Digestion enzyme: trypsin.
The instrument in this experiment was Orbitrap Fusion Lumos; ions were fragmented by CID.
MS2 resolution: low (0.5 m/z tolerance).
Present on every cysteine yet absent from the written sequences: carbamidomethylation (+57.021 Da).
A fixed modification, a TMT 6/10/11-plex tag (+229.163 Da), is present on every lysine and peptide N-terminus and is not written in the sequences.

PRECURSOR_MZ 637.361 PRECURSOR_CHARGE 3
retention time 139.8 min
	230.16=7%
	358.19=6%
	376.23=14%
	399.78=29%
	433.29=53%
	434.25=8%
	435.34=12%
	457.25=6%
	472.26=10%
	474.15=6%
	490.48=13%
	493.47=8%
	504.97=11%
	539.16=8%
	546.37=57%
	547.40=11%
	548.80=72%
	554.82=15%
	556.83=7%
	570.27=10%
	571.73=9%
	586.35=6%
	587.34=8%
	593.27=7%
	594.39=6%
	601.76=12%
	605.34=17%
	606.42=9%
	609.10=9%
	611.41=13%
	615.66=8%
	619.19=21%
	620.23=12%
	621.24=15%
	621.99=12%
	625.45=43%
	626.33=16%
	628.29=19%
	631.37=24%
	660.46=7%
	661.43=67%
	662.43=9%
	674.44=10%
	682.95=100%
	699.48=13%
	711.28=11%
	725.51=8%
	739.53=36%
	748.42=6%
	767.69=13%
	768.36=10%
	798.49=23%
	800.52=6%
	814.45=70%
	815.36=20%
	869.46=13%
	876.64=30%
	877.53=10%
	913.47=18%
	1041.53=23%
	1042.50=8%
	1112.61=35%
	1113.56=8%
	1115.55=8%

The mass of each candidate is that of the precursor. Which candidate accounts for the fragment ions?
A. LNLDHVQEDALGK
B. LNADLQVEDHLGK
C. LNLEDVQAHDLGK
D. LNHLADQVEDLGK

C - LNLEDVQAHDLGK.

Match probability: 0.99
Matched peaks: 682.95 -> b10++, 548.80 -> y8++, 814.45 -> b5, 661.43 -> y4, 546.37 -> y3, 433.29 -> y2, 625.45 -> b9++, 739.53 -> b11++, 1112.61 -> b8, 399.78 -> y5++, 631.37 -> parent-H2O+++, 1041.53 -> b7, 798.49 -> y5, 815.36 -> b5 isotope, 913.47 -> b6, 376.23 -> y1, 699.48 -> b4, 869.46 -> y6, 435.34 -> y6++, 547.40 -> y3 isotope, 768.36 -> b12++, 570.27 -> b3, 662.43 -> y4 isotope, 1113.56 -> b8 isotope, 434.25 -> y2 isotope, 1042.50 -> b7 isotope, 556.83 -> b8++, 457.25 -> b2, 358.19 -> y1-H2O